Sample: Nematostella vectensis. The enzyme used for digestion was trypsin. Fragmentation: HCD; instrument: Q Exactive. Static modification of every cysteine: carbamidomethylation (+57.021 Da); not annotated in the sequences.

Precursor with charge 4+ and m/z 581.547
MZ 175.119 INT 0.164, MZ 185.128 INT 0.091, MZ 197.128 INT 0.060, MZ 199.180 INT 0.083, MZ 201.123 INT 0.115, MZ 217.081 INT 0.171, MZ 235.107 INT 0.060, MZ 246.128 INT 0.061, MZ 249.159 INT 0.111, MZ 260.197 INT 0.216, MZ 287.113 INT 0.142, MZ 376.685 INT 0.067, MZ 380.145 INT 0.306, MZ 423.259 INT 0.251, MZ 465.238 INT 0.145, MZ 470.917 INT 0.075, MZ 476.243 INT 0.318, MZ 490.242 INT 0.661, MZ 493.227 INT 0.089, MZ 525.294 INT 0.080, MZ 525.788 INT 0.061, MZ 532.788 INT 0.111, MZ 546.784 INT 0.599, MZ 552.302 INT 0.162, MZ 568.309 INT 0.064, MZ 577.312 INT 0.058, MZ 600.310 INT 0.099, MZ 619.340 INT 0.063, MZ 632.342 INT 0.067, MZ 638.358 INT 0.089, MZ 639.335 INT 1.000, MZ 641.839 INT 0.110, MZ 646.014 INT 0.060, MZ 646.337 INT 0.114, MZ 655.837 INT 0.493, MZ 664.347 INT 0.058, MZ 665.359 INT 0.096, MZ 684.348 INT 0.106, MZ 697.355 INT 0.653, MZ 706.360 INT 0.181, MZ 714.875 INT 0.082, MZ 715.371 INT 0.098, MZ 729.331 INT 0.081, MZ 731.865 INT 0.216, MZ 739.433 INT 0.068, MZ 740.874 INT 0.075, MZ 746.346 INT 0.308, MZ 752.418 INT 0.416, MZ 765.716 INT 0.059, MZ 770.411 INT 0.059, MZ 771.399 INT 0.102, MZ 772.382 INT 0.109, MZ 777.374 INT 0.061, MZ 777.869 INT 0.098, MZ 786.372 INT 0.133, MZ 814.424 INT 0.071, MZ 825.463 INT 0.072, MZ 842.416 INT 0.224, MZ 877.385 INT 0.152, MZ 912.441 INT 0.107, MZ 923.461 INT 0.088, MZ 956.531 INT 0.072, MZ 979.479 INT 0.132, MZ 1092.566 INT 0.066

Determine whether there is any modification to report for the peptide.
The answer is no.

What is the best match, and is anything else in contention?
MERPSQLHLAFTCLSEYLK [99%]

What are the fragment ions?
260.197  y2
423.259  y3
552.302  y4
639.335  y5
752.418  y6
912.441  y7
729.331  b6
842.416  b7
979.479  b8
490.242  b8 2+
1092.566  b9
546.784  b9 2+
655.837  b11 2+
706.360  b12 2+
786.372  b13 2+
697.355  b12-H2O 2+
777.374  b13-H2O 2+
777.869  b13-NH3 2+
814.424  a7
185.128  internal LA
201.123  internal LS
217.081  internal SE
380.145  internal SEY
493.227  internal LSEY

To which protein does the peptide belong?
E1 ubiquitin-activating enzyme (NEMVEDRAFT_v1g129964, A7SSG6), residues 276 to 294.